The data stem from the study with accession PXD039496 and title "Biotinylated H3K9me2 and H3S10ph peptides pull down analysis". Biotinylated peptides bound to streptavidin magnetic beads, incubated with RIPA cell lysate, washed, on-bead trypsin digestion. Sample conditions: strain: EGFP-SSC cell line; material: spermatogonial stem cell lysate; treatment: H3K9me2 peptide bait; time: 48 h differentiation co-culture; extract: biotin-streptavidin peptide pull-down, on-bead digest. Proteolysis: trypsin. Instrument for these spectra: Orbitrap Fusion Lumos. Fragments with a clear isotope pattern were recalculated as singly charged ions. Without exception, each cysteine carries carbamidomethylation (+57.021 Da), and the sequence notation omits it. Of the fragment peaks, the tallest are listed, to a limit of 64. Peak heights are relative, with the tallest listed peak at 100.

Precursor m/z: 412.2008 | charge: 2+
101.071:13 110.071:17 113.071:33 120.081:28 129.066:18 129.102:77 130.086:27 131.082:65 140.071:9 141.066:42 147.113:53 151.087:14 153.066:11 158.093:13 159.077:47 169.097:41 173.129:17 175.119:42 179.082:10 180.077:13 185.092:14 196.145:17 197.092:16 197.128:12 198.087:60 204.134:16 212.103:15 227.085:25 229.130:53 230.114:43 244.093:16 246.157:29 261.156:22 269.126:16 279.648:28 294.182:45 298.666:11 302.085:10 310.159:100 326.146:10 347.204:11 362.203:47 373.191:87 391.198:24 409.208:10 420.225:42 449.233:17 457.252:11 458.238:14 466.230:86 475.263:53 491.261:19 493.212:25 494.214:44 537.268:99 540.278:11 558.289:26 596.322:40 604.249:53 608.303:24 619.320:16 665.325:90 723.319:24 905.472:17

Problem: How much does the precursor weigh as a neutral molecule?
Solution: (m/z − 1.00728) × 2 = 822.387 Da.

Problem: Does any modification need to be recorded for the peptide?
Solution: Yes, it bears formylation on S7.

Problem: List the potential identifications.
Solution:
1. GTGAAGS(fo)FK	strong, 90%

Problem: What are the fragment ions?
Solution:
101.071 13 ?
110.071 17 ?
113.071 33 ?
120.081 28 Imm-F
129.066 18 ?
129.102 77 y1-H2O
130.086 27 y1-NH3
131.082 65 a2
140.071 9 ?
141.066 42 b2-H2O
147.113 53 y1
151.087 14 ?
153.066 11 ?
158.093 13 ?
159.077 47 b2
169.097 41 ?
173.129 17 ?
175.119 42 ?
179.082 10 ?
180.077 13 ?
185.092 14 ?
196.145 17 ?
197.092 16 ?
197.128 12 ?
198.087 60 b3-H2O
204.134 16 ?
212.103 15 internal-TGA-H2O
227.085 25 ?
229.130 53 ?
230.114 43 internal-TGA
244.093 16 internal-AGS(fo)
246.157 29 ?
261.156 22 ?
269.126 16 b4-H2O
279.648 28 ?
294.182 45 y2
298.666 11 ?
302.085 10 ?
310.159 100 ?
326.146 10 ?
347.204 11 ?
362.203 47 ?
373.191 87 ?
391.198 24 y3-H2O
409.208 10 y3
420.225 42 ?
449.233 17 ?
457.252 11 ?
458.238 14 ?
466.230 86 y4
475.263 53 ?
491.261 19 ?
493.212 25 ?
494.214 44 ?
537.268 99 y5
540.278 11 ?
558.289 26 ?
596.322 40 ?
604.249 53 ?
608.303 24 y6
619.320 16 ?
665.325 90 y7
723.319 24 ?
905.472 17 ?

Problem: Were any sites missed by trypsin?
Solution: No, none.

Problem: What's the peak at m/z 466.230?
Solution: The identity of the m/z 466.230 peak is y4: the last 4 residues (GSFK), charge 1+.

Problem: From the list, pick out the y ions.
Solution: y1, y2, y3, y4, y5, y6 and y7.

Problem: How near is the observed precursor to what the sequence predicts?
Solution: The calculated value is m/z 412.2009, and the resulting error is -0.2 ppm.